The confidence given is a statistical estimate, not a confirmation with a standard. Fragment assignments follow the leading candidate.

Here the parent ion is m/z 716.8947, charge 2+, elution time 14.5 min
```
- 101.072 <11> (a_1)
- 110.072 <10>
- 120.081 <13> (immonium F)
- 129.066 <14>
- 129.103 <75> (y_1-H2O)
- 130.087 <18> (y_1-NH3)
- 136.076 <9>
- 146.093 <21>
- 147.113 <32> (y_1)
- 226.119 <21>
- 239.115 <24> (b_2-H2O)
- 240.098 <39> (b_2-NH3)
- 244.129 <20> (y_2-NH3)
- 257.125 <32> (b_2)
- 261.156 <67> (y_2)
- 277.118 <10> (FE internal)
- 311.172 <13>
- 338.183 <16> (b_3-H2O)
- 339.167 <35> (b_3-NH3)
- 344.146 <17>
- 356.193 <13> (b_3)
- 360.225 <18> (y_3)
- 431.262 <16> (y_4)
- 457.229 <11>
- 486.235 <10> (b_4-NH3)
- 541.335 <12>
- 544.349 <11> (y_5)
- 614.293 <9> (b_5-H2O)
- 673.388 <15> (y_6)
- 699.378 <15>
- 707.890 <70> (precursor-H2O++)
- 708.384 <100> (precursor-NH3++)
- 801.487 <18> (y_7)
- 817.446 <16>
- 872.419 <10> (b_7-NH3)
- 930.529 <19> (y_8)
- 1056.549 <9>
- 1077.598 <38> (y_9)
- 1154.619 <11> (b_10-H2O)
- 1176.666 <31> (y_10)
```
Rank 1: QQVFEKELAVNK
Certainty: near certain, 99%
Other possibilities: none
Formula: C64H105N17O20; Precursor error: +1.9 ppm; Explained intensity: 82%; Cleavages seen: 10 of 11; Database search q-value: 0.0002; Precursor neutral mass: 1431.775 Da

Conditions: The peptides result from digestion with trypsin. The spectra were recorded on Q Exactive Plus.